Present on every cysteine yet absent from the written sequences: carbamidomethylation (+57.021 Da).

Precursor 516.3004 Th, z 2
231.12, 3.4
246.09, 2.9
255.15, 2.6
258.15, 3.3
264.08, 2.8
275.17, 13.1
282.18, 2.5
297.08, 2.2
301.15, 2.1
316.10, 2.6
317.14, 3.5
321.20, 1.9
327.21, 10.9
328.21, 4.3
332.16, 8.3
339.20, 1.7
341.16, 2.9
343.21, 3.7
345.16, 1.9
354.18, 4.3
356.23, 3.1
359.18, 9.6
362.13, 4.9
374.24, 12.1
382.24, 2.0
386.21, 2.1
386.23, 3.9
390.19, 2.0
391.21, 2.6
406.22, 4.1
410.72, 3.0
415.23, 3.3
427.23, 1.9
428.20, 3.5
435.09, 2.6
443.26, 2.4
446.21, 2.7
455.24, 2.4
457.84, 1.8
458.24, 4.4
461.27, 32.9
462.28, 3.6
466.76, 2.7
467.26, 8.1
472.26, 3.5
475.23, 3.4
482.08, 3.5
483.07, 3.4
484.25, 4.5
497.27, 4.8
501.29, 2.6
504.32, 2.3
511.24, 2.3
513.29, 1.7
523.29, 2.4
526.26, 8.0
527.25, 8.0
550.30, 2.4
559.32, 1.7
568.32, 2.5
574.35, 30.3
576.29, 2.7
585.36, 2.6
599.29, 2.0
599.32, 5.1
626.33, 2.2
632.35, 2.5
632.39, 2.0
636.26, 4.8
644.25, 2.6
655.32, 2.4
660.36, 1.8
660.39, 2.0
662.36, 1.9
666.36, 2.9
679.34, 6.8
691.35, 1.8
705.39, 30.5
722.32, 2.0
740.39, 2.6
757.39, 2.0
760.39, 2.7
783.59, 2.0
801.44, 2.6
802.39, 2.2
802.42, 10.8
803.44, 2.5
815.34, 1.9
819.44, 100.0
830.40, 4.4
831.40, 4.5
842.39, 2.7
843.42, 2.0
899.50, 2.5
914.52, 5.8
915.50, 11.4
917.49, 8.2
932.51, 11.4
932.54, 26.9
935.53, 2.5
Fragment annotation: 275.17 [y_3 +AGK]; 374.24 [y_4 +V]; 461.27 [y_5 +S]; 574.35 [y_6 +I]; 705.39 [y_7 +M]; 819.44 [y_8 +N]; 932.54 [y_9 +L]; 466.76 [y_9++]; 327.21 [b_3 +VLN]; 458.24 [b_4 +M]; 258.15 [y_3-NH3]; 356.23 [y_4-H2O]; 443.26 [y_5-H2O]; 801.44 [y_8-H2O]; 802.42 [y_8-NH3]; 914.52 [y_9-H2O]; 915.50 [y_9-NH3]; 740.39 [b_7-NH3]; 246.09 [NM internal]; 332.16 [MIS internal]; 446.21 [NMIS internal]; 472.26 [LNMI internal]
Best match: VLNMISVAGK
Assignment confidence: confident
Other possibilities: none
Explained intensity: 56%
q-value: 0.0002
Protein: Outer membrane pilus secretion channel CpaC (cpaC, A0A0H3CC36)
Protein's organism: Caulobacter vibrioides
Neutral mass: 1030.586 Da

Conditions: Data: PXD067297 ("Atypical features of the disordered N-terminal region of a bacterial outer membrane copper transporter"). In terms of species, the sample is from Caulobacter vibrioides NA1000. The proteins had been digested by trypsin. Instrument of acquisition: timsTOF Pro.